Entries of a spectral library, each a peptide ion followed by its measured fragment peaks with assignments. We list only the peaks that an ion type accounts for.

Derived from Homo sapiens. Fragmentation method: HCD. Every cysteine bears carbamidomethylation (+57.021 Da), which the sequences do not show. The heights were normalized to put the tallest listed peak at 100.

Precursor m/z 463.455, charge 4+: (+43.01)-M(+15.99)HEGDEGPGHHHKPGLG
189.12 / 14 y2, 268.17 / 26 internal-PGL,
292.14 / 13 internal-PGH, 304.68 / 11 y6++,
343.20 / 100 y4, 346.19 / 22 y10+++,
373.21 / 25 y7++, 403.22 / 22 internal-HHK,
429.20 / 12 internal-PGHH, 439.16 / 20 internal-HEGD,
441.74 / 30 y8++, 457.15 / 10 b3,
470.25 / 40 y9++, 471.29 / 34 y5,
514.17 / 11 b4, 518.78 / 89 y10++,
547.29 / 59 y11++, 565.20 / 14 b5-CH4SO,
566.26 / 10 internal-PGHHH, 602.80 / 16 y12-H2O++,
608.35 / 31 y6, 629.20 / 41 b5,
694.35 / 14 internal-PGHHHK, 745.41 / 24 y7
Reliability: 99%